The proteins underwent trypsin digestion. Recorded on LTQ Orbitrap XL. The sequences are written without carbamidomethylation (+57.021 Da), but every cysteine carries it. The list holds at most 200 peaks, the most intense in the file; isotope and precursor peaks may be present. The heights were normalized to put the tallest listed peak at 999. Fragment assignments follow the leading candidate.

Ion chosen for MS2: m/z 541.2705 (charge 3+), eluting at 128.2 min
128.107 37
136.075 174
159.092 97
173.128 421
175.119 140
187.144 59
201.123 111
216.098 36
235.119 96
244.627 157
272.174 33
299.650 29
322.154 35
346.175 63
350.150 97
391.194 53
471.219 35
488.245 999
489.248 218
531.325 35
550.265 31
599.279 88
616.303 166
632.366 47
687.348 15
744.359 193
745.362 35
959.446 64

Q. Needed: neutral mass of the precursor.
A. The expression (m/z − 1.00728) × 3 evaluates to 1620.790 Da.

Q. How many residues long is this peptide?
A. 14 residues long.

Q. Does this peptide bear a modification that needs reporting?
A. No, none to report.

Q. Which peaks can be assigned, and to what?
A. {"488.245": "y4", "173.128": "a2", "489.248": "y4 isotope", "744.359": "y7", "136.075": "immonium Y", "616.303": "y5", "244.627": "y4^2", "175.119": "y1", "201.123": "b2", "159.092": "immonium W", "350.150": "int YW", "599.279": "y5-NH3", "959.446": "y9", "346.175": "b3-H2O", "391.194": "y3", "216.098": "int SQ", "471.219": "y4-NH3", "745.362": "y7 isotope", "322.154": "int YW-CO", "550.265": "b4", "299.650": "y5-H2O^2", "687.348": "y6"}

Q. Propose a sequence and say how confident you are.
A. VTYWLSQGAQPSER
Posterior probability: 0.99